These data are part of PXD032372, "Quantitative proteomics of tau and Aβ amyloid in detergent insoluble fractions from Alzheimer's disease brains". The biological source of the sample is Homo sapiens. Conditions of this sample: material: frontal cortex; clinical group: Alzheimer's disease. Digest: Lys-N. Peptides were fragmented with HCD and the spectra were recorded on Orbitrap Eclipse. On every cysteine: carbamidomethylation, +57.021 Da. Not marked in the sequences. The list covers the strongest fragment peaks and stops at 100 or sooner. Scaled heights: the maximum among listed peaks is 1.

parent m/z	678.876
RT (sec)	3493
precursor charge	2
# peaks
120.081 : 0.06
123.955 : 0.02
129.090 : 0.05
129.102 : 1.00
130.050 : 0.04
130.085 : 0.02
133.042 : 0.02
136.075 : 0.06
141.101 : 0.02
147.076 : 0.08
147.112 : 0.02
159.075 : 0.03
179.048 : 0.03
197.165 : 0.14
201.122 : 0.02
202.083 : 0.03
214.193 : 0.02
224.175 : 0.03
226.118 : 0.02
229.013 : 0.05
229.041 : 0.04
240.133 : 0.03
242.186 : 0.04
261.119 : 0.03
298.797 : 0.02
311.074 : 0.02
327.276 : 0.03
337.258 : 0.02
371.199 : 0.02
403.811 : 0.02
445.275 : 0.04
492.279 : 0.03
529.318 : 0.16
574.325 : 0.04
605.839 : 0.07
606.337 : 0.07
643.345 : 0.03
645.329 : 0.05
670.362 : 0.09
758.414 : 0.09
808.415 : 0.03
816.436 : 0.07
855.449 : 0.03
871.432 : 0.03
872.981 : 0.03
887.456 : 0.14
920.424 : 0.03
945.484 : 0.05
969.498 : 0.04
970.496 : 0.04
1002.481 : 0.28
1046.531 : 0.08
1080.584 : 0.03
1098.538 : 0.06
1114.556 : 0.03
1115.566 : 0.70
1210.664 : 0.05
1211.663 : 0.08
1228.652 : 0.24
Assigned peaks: 147.076 y1, 261.119 y2, 645.329 y5, 758.414 y6, 887.456 y7, 1002.481 y8, 1115.566 y9, 1228.652 y10, 242.186 b2, 492.279 b8++, 605.839 b10++, 130.050 y1-NH3, 371.199 y6-NH3++, 1098.538 y9-NH3, 224.175 b2-H2O, 337.258 b3-H2O, 214.193 a2, 327.276 a3, 670.362 precursor-NH3++, 606.337 b10++ M+1
Match: KIIDEIRDLNQ, 0.99
Chemical formula: C58H101N17O20
Calculated mass: 1355.7409 Da
Intensity explained: 45%
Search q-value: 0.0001
Protein match: Kinesin heavy chain isoform 5C (KIF5C, O60282)
Position in protein: 730-740
Protein's organism: Homo sapiens
Precursor neutral mass: 1355.737 Da